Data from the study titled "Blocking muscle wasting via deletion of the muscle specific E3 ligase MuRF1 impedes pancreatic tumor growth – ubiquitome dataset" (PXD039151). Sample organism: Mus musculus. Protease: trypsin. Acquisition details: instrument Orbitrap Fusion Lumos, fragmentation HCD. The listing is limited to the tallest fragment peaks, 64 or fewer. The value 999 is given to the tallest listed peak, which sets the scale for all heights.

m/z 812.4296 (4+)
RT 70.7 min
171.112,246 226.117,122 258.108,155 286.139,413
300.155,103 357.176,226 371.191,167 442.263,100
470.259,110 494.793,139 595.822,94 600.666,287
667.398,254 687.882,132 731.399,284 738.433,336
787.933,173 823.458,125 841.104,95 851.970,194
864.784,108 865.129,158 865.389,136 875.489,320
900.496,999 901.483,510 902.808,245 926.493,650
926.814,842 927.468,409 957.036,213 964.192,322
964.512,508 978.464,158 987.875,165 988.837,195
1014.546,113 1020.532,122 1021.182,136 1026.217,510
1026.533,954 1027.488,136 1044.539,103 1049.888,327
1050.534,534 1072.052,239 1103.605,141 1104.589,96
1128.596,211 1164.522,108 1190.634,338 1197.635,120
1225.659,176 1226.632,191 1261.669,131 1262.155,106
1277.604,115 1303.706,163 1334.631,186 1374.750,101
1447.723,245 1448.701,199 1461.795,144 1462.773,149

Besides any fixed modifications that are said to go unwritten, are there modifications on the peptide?
Yes, specifically a diglycine remnant of ubiquitin on K29.

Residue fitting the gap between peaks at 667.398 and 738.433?
gap=71.035; residue=alanine (A); residue mass=71.037

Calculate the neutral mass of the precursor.
3245.689 Da, obtained as 4 × (m/z − 1.00728).

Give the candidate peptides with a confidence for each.
VADALANAAGHLDDLPGALSALSDLHAHK[GG]LR, 0.99

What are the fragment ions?
667.398 (y4), 738.433 (y5 +A), 875.489 (y6 +H), 494.793 (y7++ +L), 1103.605 (y8 +D), 1190.634 (y9 +S), 595.822 (y9++), 1303.706 (y10 +L), 1374.750 (y11 +A), 687.882 (y11++), 1461.795 (y12 +S), 731.399 (y12++), 787.933 (y13++ +L), 823.458 (y14++ +A), 851.970 (y15++ +G), 900.496 (y16++ +P), 600.666 (y16+++), 957.036 (y17++ +L), 1014.546 (y18++ +D), 1072.052 (y19++ +D), 1128.596 (y20++ +L), 1225.659 (y22++ +GH), 841.104 (y23+++ +A), 864.784 (y24+++ +A), 902.808 (y25+++ +N), 926.493 (y26+++ +A), 964.192 (y27+++ +L), 987.875 (y28+++ +A), 1026.217 (y29+++ +D), 1049.888 (y30+++ +A), 171.112 (b2 +VA), 286.139 (b3 +D), 357.176 (b4 +A), 470.259 (b5 +L), 1104.589 (b12), 1334.631 (b14 +DD), 1447.723 (b15 +L), 1020.532 (b22-NH3++), 442.263 (a5), 226.117 (PGA internal), 258.108 (ADA internal), 300.155 (DAL internal), 371.191 (ADAL internal)

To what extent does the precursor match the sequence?
Calculated m/z: 812.4299; error: -0.4 ppm.

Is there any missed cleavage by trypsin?
No missed sites.